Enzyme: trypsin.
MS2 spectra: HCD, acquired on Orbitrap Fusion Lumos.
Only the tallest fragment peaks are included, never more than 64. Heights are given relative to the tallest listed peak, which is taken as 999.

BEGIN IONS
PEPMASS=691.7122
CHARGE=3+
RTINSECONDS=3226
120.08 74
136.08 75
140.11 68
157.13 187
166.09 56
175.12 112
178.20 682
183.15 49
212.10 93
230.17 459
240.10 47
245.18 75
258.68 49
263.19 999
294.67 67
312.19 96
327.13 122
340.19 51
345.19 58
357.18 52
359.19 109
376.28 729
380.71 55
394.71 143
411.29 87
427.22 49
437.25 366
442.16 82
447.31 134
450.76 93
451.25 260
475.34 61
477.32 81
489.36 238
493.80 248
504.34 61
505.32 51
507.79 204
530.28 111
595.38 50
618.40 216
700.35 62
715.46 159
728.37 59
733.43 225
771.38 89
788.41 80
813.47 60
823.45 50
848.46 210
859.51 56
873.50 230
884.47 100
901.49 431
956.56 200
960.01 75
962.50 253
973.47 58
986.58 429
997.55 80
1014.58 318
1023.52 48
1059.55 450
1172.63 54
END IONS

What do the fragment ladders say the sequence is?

The neutral mass of the precursor (m/z 691.7122, 3+) is 2072.115 Da.

Series: y; read from: C-terminus; start: water plus a proton (19.018):
y1 376.28: +357.26 = K(+229.16)
y2 489.36: +113.08 = L/I
y3 618.40: +129.04 = E
y4 733.43: +115.03 = D
y5 848.46: +115.03 = D
y6 962.50: +114.04 = N
y7 1059.55: +97.05 = P
y8 1172.63: +113.08 = L/I
MH+ - last y ion: 900.49 = a stretch that the mass alone does not identify

The b-ion series, read from the N-terminus, with a start of 1.007 (one proton):
b ion 788.41: +787.40 = a stretch that the mass alone does not identify
b ion 901.49: +113.08 = L/I
b ion 1014.58: +113.09 = L/I

From these steps alone: {787.40}LLPNDDELK[TMT6plex]. L = Leu or Ile.

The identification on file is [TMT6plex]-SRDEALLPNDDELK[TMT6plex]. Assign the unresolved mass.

[TMT6plex]-SRDEA accounts for the 787.40 gap (calc. 787.403).
Calculated mass 2072.116 Da; observed 2072.115 Da.

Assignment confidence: 99%
Ion assignments:
212.10,internal PN
230.17,intact tag
245.18,y2++
294.67,b3++
327.13,internal PND
359.19,b4++
376.28,y1
394.71,b5++
442.16,internal PNDD
451.25,b6++
489.36,y2
507.79,b7++
530.28,y7++
618.40,y3
700.35,b4-NH3
728.37,b11++
733.43,y4
771.38,b5-NH3
788.41,b5
848.46,y5
873.50,a6
884.47,b6-NH3
901.49,b6
962.50,y6
986.58,a7
997.55,b7-NH3
1014.58,b7
1059.55,y7
1172.63,y8